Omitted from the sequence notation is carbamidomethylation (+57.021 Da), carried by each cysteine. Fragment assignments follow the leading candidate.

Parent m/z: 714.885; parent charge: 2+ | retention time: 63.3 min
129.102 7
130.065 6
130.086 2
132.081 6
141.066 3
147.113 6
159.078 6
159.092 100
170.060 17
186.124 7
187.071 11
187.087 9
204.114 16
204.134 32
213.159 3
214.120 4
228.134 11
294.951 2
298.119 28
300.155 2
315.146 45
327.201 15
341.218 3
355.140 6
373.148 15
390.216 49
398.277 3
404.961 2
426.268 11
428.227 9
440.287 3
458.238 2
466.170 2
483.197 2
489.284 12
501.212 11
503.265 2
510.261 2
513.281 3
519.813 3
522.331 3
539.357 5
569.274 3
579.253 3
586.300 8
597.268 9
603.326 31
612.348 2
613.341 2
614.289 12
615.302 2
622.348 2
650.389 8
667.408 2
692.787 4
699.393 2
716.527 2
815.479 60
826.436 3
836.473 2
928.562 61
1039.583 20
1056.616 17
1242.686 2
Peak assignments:
- y1-H2O, 129.102
- y1-NH3, 130.086
- y1, 147.113
- a2, 159.078
- immonium W, 159.092
- y2-H2O, 186.124
- b2, 187.071
- y2, 204.134
- internal LV, 213.159
- internal NV, 214.120
- internal LN, 228.134
- internal WQ, 315.146
- internal VLN, 327.201
- internal QLV, 341.218
- b3-H2O, 355.140
- b3, 373.148
- y3, 390.216
- internal VLNV, 426.268
- internal WQL, 428.227
- internal LVLN, 440.287
- b4-H2O, 483.197
- y4, 489.284
- b4, 501.212
- internal LNVW, 513.281
- y5-NH3, 586.300
- b5-NH3, 597.268
- y5, 603.326
- y10-NH3²⁺, 613.341
- b5, 614.289
- y6-NH3, 699.393
- y7, 815.479
- b7, 826.436
- y8, 928.562
- y9-NH3, 1039.583
- y9, 1056.616
- y10, 1242.686
Top candidate: GEWQLVLNVWGK (near certain, 99%)
Modifications: none
Elemental formula: C68H101N17O17
Calculated monoisotopic mass: 1427.7561 Da
Explained intensity: 81%
Bond coverage: 9 of 11
Source protein: Myoglobin (MB, P02144)
Measured neutral mass: 1427.755 Da
Order taken from the database: G1-E2, V6-L7

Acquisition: Taxon: Homo sapiens. Frag. method: HCD.